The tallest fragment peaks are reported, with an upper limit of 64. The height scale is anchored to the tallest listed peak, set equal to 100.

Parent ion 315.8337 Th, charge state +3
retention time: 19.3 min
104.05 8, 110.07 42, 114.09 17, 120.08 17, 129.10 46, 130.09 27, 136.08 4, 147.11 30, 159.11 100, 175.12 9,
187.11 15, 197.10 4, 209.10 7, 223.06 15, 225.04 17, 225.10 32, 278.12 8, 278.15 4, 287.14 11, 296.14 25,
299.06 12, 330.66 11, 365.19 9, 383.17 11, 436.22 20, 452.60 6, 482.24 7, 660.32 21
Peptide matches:
#1 VSVSHASMK | 0.99
Modifications: none
Molecular formula: C39H68N12O13S
Calculated monoisotopic mass: 944.4750 Da
Error: +4.6 ppm
Explained intensity: 81%
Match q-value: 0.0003
Protein match: Coagulation factor IX (F9, F6RFT9)
Taxon: Equus caballus
Precursor neutral mass: 944.479 Da
Residues the ladder does not order: V1-S2
Assignments: 104.05 (immonium M), 110.07 (immonium H), 129.10 (y1-H2O), 130.09 (y1-NH3), 147.11 (y1), 159.11 (a2), 187.11 (b2), 197.10 (int. SH-CO), 209.10 (int. HA), 225.10 (int. SH), 278.12 (int. SHA-H2O), 278.15 (y2), 287.14 (y5 2+), 296.14 (int. SHA), 330.66 (y6 2+), 365.19 (y3), 383.17 (int. SHAS), 436.22 (y4), 660.32 (y6)

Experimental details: The sample analysed here came from Equus caballus. The sample: material: synovial fluid; digestion: Lys-C then trypsin. The protease here was trypsin. Note that the instrument was Q Exactive.